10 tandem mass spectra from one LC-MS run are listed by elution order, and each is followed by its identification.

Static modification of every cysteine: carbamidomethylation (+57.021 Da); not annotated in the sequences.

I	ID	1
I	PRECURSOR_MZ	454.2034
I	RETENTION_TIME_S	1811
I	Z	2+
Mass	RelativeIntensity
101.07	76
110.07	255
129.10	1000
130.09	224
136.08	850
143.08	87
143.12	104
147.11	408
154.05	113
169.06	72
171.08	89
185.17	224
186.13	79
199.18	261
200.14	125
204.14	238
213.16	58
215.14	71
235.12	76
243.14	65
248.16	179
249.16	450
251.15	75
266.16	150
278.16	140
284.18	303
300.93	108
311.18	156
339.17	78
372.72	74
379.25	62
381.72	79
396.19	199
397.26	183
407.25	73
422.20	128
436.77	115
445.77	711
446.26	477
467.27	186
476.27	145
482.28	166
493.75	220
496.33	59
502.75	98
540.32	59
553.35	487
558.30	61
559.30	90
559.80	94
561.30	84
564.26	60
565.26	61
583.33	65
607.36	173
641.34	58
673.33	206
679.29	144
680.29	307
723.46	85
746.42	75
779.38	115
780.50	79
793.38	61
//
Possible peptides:
1. SM[Oxidation]DFYTK, 0.98
Modifications: oxidation on M2 | Formula: C40H58N8O14S | Monoisotopic mass: 906.3793 Da | Error: +14.2 ppm | Protein: Aldoketomutase (RAK27_08450, A0AAW9JYW8) | Location: 18-24 | Neutral mass: 906.392 Da
Assigned peaks: 130.09 = y(1)-17, 136.08 = immonium Y, 147.11 = y(1), 248.16 = y(2), 558.30 = y(4), 673.33 = y(5)

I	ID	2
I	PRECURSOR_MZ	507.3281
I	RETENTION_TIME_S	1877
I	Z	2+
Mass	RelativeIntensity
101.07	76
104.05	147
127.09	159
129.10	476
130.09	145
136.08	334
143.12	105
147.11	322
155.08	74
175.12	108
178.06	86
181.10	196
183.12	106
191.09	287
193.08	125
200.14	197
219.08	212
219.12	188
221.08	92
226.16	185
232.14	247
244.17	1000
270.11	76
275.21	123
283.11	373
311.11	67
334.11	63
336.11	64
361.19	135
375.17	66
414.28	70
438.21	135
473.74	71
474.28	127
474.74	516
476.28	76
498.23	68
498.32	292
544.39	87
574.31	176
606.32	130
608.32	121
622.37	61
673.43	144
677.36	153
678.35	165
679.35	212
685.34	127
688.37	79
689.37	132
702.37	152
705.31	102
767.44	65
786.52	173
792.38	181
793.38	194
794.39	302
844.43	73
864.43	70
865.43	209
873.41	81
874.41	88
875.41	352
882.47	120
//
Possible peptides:
1. QVIEAVVKK, 0.90
Modifications: none | Formula: C46H84N12O13 | Monoisotopic mass: 1012.6281 Da | Error: +13.4 ppm | Protein: LCP family protein (RAK27_08150, A0AAW9K4K3) | Location: 216-224 | Neutral mass: 1012.642 Da
Assigned peaks: 101.07 = a(1), 129.10 = y(1)-18, 130.09 = y(1)-17, 147.11 = y(1), 200.14 = a(2), 275.21 = y(2), 498.32 = precursor-18^2, 544.39 = y(5), 622.37 = b(6)-18, 673.43 = y(6), 786.52 = y(7)

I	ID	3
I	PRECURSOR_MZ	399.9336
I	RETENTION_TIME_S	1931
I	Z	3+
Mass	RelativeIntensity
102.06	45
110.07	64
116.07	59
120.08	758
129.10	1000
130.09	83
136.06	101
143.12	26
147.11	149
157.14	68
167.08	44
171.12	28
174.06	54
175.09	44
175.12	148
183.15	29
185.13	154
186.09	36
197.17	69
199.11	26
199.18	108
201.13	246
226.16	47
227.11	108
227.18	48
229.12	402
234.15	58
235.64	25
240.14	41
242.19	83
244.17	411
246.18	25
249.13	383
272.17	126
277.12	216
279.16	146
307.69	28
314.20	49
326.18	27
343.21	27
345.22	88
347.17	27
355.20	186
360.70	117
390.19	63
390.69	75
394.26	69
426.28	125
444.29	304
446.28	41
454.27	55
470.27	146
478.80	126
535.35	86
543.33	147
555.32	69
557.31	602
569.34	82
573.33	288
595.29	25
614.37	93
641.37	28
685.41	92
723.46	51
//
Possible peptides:
1. KIGISRPVISK, 0.90
Modifications: none | Formula: C54H100N16O14 | Monoisotopic mass: 1196.7605 Da | Error: +15.4 ppm | Protein: Sugar-binding transcriptional regulator (RAK27_09510, A0AAW9K355) | Location: 30-40 | Neutral mass: 1196.779 Da
Assigned peaks: 129.10 = y(1)-18, 130.09 = y(1)-17, 147.11 = y(1), 234.15 = y(2), 242.19 = b(2), 394.26 = precursor-17^3, 426.28 = b(8)^2, 478.80 = y(9)^2, 535.35 = y(10)^2

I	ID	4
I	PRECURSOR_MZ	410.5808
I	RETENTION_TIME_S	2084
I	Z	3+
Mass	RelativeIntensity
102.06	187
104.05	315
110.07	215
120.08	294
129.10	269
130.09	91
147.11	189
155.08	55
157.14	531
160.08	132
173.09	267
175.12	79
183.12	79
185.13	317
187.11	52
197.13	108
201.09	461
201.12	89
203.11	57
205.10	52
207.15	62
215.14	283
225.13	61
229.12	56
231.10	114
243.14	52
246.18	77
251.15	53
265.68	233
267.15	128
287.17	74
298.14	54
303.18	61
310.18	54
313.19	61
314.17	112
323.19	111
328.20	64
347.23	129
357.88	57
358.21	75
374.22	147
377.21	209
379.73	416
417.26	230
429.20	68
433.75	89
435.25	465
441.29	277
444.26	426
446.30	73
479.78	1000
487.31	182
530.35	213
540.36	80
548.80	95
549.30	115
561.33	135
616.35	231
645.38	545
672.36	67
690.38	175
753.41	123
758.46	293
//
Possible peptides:
1. KQAIVEDVTVK, 0.90
Modifications: none | Formula: C54H96N14O18 | Monoisotopic mass: 1228.7027 Da | Error: +14.5 ppm | Protein: Large ribosomal subunit protein uL10 (rplJ, A0AAW9JVB0) | Location: 9-19 | Neutral mass: 1228.721 Da
Assigned peaks: 102.06 = immonium E, 120.08 = b(2)-18^2, 129.10 = y(1)-18, 130.09 = y(1)-17, 147.11 = y(1), 215.14 = y(4)-17^2, 246.18 = y(2), 328.20 = b(3), 347.23 = y(3), 441.29 = b(4), 446.30 = y(4), 540.36 = b(5), 561.33 = y(5), 672.36 = y(6)-18, 690.38 = y(6)

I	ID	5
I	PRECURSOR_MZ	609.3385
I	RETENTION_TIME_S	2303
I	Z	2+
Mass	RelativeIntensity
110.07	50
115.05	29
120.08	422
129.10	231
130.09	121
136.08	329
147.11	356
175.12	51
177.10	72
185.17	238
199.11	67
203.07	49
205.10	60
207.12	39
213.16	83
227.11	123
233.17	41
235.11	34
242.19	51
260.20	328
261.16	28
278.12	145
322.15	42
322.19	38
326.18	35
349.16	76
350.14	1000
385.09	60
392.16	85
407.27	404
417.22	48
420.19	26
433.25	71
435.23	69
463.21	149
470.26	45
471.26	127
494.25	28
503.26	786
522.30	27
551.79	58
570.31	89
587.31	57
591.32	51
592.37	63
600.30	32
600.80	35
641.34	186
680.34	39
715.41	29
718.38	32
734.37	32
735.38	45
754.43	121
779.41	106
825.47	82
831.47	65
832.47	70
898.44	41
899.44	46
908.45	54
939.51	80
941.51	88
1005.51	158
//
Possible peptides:
1. LVPEVM[Oxidation]ESAVK, 0.90
Modifications: oxidation on M6 | Formula: C53H92N12O18S | Monoisotopic mass: 1216.6373 Da | Error: +20.6 ppm | Protein: DNA polymerase I (polA, A0AAW9K2K1) | Location: 857-867 | Neutral mass: 1216.662 Da
Assigned peaks: 129.10 = y(1)-18, 130.09 = y(1)-17, 147.11 = y(1), 185.17 = a(2), 213.16 = b(2), 326.18 = int VPE, 471.26 = y(9)-64^2, 494.25 = y(9)-18^2, 503.26 = y(9)^2, 680.34 = y(6), 715.41 = y(7)-64, 779.41 = y(7), 908.45 = y(8), 941.51 = y(9)-64, 1005.51 = y(9)

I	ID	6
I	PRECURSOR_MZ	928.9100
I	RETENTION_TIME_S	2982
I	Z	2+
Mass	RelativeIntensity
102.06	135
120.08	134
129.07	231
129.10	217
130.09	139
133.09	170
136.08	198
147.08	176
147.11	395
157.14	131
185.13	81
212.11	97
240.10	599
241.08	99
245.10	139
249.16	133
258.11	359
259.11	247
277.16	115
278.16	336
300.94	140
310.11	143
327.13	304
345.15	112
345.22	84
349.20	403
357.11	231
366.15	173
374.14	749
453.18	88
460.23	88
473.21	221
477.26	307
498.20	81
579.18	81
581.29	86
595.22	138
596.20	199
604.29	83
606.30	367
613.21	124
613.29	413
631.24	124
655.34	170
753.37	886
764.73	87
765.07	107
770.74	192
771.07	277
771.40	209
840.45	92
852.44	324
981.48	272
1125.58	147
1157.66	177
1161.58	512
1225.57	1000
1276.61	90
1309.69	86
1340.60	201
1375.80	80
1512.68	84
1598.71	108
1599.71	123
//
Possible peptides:
1. EQSGNDPM[Oxidation]EVFEQAMK picked at isotope +1, 0.90
Modifications: oxidation on M8 | Formula: C76H118N20O30S2 | Monoisotopic mass: 1854.7764 Da | Neutral mass: 1855.805 Da (M+1 peak)
Assigned peaks: 102.06 = a(1), 120.08 = immonium F, 129.10 = y(1)-18, 130.09 = y(1)-17, 147.11 = y(1), 240.10 = b(2)-18, 241.08 = b(2)-17, 245.10 = int PM[Oxidation], 258.11 = b(2), 259.11 = int SGN, 278.16 = y(2), 327.13 = b(3)-18, 345.15 = b(3), 349.20 = y(3), 374.14 = int SGND, 460.23 = y(4)-17, 473.21 = int PM[Oxidation]EV, 477.26 = y(4), 498.20 = b(5)-18, 581.29 = y(10)-64^2, 604.29 = y(10)-18^2, 606.30 = y(5), 613.29 = y(10)^2, 631.24 = b(6), 753.37 = y(6), 852.44 = y(7), 981.48 = y(8), 1161.58 = y(10)-64, 1225.57 = y(10), 1340.60 = y(11), 1598.71 = y(14), 1599.71 = y(14)+i

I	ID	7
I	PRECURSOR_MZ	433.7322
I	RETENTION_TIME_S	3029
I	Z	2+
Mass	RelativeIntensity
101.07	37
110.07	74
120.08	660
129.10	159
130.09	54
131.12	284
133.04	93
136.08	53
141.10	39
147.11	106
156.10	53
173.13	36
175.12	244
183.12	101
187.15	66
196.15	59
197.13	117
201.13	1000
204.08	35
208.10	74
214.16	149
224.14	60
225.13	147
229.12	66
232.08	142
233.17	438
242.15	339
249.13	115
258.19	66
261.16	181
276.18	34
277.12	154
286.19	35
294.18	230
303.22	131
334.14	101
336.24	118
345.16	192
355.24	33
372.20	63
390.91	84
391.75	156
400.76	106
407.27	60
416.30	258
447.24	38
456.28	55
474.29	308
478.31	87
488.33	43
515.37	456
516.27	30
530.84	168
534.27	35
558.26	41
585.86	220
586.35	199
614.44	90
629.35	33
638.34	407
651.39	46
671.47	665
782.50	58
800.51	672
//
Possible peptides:
1. DICAIFK, 0.99
Modifications: only the fixed ones | Formula: C39H63N9O11S | Monoisotopic mass: 865.4368 Da | Error: +15.1 ppm | Protein: carbonic anhydrase (RAK27_04490, A0AAW9JMT6) | Location: 16-22 | Neutral mass: 865.450 Da
Assigned peaks: 120.08 = immonium F, 129.10 = y(1)-18, 130.09 = y(1)-17, 133.04 = immonium C(cam), 147.11 = y(1), 201.13 = a(2), 229.12 = b(2), 276.18 = y(2)-18, 294.18 = y(2), 345.16 = int ICA, 407.27 = y(3), 478.31 = y(4), 638.34 = y(5)

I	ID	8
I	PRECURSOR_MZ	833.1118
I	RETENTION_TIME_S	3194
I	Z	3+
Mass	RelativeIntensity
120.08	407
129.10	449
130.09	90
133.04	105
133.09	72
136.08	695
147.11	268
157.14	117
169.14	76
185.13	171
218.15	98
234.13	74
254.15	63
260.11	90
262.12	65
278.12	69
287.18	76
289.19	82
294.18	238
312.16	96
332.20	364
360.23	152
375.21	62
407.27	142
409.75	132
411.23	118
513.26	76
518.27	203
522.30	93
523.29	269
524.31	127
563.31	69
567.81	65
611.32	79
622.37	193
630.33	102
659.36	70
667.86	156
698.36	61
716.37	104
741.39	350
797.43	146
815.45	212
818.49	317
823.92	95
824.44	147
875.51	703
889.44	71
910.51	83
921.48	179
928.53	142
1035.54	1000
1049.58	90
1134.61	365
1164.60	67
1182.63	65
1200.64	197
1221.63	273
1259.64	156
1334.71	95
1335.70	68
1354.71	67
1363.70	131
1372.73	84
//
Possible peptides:
1. EFKPDVVIGTGGYVCGPVVYAAAK, 0.99
Modifications: only the fixed ones | Formula: C115H177N27O33S | Monoisotopic mass: 2496.2723 Da | Error: +16.5 ppm | Neutral mass: 2496.314 Da
Assigned peaks: 120.08 = immonium F, 129.10 = y(1)-18, 130.09 = y(1)-17, 133.04 = immonium C(cam), 136.08 = immonium Y, 147.11 = y(1), 218.15 = y(2), 254.15 = int GPV, 260.11 = int VC, 278.12 = int GGY, 289.19 = y(3), 312.16 = int PDV, 360.23 = y(4), 409.75 = y(8)^2, 411.23 = int PDVV, 518.27 = y(10)^2, 523.29 = y(5), 563.31 = b(11)-18^2, 567.81 = y(11)^2, 622.37 = y(6), 698.36 = b(6)-18, 716.37 = b(6), 797.43 = b(7)-18, 815.45 = b(7), 818.49 = y(8), 875.51 = y(9), 910.51 = b(8)-18, 928.53 = b(8), 1035.54 = y(10), 1134.61 = y(11), 1182.63 = b(12)-18, 1200.64 = b(12), 1354.71 = y(13), 1363.70 = b(13)
Likely also present: ALFLGDKGENVDLFK (2+), giving 185.13 = b(2), 294.18 = y(2), 332.20 = b(3), 407.27 = y(3), 522.30 = y(4), 921.48 = y(8), 1049.58 = y(9), 1164.60 = y(10), 1221.63 = y(11), 1259.64 = b(12), 1334.71 = y(12), 1372.73 = b(13)

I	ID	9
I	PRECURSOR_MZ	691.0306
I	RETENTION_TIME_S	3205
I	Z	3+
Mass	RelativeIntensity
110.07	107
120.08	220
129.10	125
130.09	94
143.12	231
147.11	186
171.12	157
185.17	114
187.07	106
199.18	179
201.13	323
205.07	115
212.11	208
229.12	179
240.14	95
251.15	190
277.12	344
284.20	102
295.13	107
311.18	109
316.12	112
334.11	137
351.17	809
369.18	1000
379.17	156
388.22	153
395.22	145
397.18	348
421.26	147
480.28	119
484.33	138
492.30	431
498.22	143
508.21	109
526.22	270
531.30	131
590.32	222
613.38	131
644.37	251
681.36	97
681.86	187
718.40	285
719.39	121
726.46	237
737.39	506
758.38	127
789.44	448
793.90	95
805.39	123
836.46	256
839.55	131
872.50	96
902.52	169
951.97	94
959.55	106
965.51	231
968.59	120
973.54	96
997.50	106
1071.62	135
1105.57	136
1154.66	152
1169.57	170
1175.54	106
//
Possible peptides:
1. HLAVAPEALGM[Oxidation]EVFSDQIK, 0.99
Modifications: oxidation on M11 | Formula: C92H147N23O29S | Monoisotopic mass: 2070.0456 Da | Error: +11.8 ppm | Protein: Iron chaperone (RAK27_13190, A0AAW9K781) | Location: 61-79 | Neutral mass: 2070.070 Da
Assigned peaks: 110.07 = immonium H, 120.08 = immonium F, 129.10 = y(1)-18, 130.09 = y(1)-17, 147.11 = y(1), 251.15 = b(2), 284.20 = int LAV, 334.11 = int GM[Oxidation]E, 369.18 = int APEA, 395.22 = b(8)^2, 421.26 = b(4), 492.30 = b(5), 590.32 = y(5), 718.40 = b(7), 737.39 = y(6), 789.44 = b(8), 836.46 = y(7), 902.52 = b(9), 959.55 = b(10), 965.51 = y(8), 1105.57 = y(10)-64, 1169.57 = y(10)
Likely also present: EVGEEIIEPLVR (2+), giving 229.12 = b(2), 484.33 = y(4), 613.38 = y(5), 726.46 = y(6), 839.55 = y(7), 968.59 = y(8), 1154.66 = y(10)

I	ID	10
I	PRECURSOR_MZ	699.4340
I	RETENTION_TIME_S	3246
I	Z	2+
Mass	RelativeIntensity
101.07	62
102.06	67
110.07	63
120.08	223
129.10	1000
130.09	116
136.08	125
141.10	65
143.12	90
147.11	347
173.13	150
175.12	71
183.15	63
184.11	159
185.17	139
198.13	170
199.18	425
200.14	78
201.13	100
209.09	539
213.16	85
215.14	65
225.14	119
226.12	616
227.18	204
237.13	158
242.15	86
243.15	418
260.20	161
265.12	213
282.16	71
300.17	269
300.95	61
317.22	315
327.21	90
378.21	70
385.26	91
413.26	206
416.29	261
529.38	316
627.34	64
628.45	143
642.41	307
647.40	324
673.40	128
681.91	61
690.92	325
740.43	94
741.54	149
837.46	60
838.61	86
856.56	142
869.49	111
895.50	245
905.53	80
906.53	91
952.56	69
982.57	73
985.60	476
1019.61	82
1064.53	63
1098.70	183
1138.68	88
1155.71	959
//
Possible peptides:
1. NKGIEDLVLVGIK, 0.99
Modifications: none | Formula: C63H112N16O19 | Monoisotopic mass: 1396.8290 Da | Error: +17.5 ppm | Neutral mass: 1396.853 Da
Assigned peaks: 102.06 = immonium E, 129.10 = y(1)-18, 130.09 = y(1)-17, 147.11 = y(1), 185.17 = int LV-28, 213.16 = int LV, 225.14 = b(2)-18, 226.12 = b(2)-17, 243.15 = b(2), 260.20 = y(2), 282.16 = b(3)-18, 300.17 = b(3), 317.22 = y(3), 385.26 = a(4), 413.26 = b(4), 416.29 = y(4), 529.38 = y(5), 628.45 = y(6), 642.41 = y(12)^2, 690.92 = precursor-17^2, 741.54 = y(7), 856.56 = y(8), 869.49 = b(8), 982.57 = b(9), 985.60 = y(9), 1098.70 = y(10), 1138.68 = y(11)-17, 1155.71 = y(11)

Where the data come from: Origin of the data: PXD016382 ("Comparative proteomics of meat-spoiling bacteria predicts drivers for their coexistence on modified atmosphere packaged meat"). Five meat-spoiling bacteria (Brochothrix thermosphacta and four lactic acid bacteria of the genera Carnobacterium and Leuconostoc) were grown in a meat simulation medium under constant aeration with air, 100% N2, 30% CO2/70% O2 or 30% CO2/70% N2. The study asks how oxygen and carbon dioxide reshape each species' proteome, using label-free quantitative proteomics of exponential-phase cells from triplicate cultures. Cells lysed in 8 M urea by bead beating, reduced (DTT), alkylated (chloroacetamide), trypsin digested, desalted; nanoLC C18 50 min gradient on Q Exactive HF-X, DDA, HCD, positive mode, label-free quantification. Experimental condition: material: bacterial cells; medium: meat simulation medium; time: exponential growth phase. Proteolysis was carried out with trypsin. Note that the data were acquired on Q Exactive HF-X with HCD fragmentation.